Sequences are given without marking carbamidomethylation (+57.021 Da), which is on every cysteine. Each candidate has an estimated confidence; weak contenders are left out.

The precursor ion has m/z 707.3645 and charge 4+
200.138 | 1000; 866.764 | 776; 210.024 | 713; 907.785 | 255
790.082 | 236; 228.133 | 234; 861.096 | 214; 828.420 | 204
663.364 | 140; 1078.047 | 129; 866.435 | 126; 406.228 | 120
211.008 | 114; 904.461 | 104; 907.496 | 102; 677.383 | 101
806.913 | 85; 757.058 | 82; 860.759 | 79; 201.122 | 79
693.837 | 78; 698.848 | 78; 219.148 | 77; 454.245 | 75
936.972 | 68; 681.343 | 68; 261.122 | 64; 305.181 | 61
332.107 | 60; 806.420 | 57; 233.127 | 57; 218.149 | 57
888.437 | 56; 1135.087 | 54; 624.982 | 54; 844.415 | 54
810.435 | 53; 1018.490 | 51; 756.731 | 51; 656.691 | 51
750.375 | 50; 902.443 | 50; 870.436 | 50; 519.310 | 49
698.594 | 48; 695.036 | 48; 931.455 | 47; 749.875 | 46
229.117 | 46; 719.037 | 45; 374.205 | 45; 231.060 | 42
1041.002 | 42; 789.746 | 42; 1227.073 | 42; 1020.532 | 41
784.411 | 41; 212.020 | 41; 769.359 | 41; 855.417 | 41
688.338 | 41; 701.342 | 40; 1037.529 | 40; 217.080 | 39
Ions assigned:
218.15 → y2
305.18 → y3
406.23 → y4
519.31 → y5
663.36 → y7
810.44 → y8
454.25 → y9++
1020.53 → y18++
1078.05 → y19++
719.04 → y19+++
756.73 → y20+++
228.13 → b2
201.12 → y2-NH3
200.14 → a2
332.11 → internal DDT
Peptide: NLDDTIDDEKLRKEFSPFGSITSAK
How sure: 90%
Other contenders: none
Modified residues: none
Formula: C123H196N32O44
Theoretical neutral mass: 2825.4083 Da
Precursor mass error: +7.3 ppm
Matched intensity: 31%
Backbone bonds with an ion: 11 of 24
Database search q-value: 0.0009
Protein match: Polyadenylate-binding protein 4 (PABPC4, Q13310)
Location: 300-324
Organism: Homo sapiens
Order not shown by the fragments: N1-L2, D3-T5, D8-S16, G19-S20, A24-K25

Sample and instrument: The study covers Homo sapiens and Mus musculus. Proteolytic enzyme: trypsin. The experiment used Q Exactive as its mass spectrometer.